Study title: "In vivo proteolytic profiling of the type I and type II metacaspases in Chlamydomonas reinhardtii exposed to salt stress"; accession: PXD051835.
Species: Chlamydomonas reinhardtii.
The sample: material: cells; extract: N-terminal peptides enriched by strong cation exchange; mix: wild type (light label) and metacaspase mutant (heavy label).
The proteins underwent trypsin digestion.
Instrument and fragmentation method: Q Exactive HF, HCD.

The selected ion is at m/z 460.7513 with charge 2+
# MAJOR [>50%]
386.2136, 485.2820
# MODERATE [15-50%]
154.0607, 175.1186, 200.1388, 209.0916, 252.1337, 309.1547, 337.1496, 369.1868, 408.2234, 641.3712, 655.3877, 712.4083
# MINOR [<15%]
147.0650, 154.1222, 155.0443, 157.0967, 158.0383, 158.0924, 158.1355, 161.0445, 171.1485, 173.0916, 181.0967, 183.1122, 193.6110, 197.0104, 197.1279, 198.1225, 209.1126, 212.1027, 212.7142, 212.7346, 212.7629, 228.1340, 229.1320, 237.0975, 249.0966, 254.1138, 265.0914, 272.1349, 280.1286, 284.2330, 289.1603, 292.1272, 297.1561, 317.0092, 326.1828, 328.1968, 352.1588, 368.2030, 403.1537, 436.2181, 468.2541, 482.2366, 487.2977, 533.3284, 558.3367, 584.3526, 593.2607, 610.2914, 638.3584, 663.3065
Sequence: [Gln->pyro-Glu]-QPAGVVPNR
Match probability: 0.99
PTMs: cyclisation to pyroglutamate on the N-terminus
Calculated monoisotopic mass: 919.4876 Da
Error: +0.5 ppm
Explained intensity: 76%
Backbone bonds with an ion: 7 of 8
Neutral mass: 919.488 Da
Order taken from the database: Q1-P2
Peak assignments:
* 175.1186 = y1
* 289.1603 = y2
* 386.2136 = y3
* 485.2820 = y4
* 584.3526 = y5
* 641.3712 = y6
* 712.4083 = y7
* 209.0916 = b2
* 280.1286 = b3
* 337.1496 = b4
* 436.2181 = b5
* 158.0924 = y1-NH3
* 272.1349 = y2-NH3
* 368.2030 = y3-H2O
* 369.1868 = y3-NH3
* 468.2541 = y4-NH3
* 181.0967 = a2
* 252.1337 = a3
* 309.1547 = a4
* 408.2234 = a5
* 157.0967 = internal-GV
* 197.1279 = internal-VP
* 212.1027 = internal-PN
* 228.1340 = internal-AGV